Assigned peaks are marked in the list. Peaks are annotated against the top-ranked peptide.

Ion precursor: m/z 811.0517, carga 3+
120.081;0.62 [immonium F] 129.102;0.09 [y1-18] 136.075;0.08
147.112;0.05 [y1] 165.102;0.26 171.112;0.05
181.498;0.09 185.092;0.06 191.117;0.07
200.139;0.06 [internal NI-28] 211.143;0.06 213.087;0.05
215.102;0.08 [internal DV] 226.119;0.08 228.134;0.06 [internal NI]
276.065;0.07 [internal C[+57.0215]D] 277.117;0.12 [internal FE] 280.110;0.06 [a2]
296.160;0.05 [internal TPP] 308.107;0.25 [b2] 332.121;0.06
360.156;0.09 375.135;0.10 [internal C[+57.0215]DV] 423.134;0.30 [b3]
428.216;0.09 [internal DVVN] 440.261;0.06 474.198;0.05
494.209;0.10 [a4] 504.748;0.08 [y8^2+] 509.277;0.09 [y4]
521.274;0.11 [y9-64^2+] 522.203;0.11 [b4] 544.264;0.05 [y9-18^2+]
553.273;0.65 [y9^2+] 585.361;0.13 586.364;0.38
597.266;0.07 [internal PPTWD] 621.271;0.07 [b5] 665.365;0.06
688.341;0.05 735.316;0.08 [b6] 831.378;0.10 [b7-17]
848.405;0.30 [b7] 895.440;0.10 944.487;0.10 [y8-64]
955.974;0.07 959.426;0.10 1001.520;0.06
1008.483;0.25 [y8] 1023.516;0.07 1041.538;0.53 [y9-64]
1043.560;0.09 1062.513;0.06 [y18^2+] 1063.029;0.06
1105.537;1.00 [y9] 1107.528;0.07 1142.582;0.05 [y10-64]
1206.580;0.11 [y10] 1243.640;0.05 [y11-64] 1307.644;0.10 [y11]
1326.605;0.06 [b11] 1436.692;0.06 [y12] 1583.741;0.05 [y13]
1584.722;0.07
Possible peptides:
- FC[+57.0215]DVVNIFETTPPTWDSM[+15.9949]KK | confident
Modified residues: carbamidomethylation on C2 and oxidation on M18
Calculated monoisotopic mass: 2430.1236 Da
Precursor mass error: +4.0 ppm
Cleavages seen: 13 of 19
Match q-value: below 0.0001
From protein: Alpha-galactosidase (TGME49_254880, S8FD94)
Protein's organism: Toxoplasma gondii
Observed mass: 2430.133 Da
Order not fixed by the main ion series: F1-C2, P13-D16, S17-K19

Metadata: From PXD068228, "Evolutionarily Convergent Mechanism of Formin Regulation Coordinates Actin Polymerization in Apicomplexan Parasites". Organism(s): Toxoplasma gondii ME49. Sample details: strain: ME49; extract: in-gel tryptic digest. Proteins were cut into peptides with trypsin. Measured on Orbitrap Eclipse.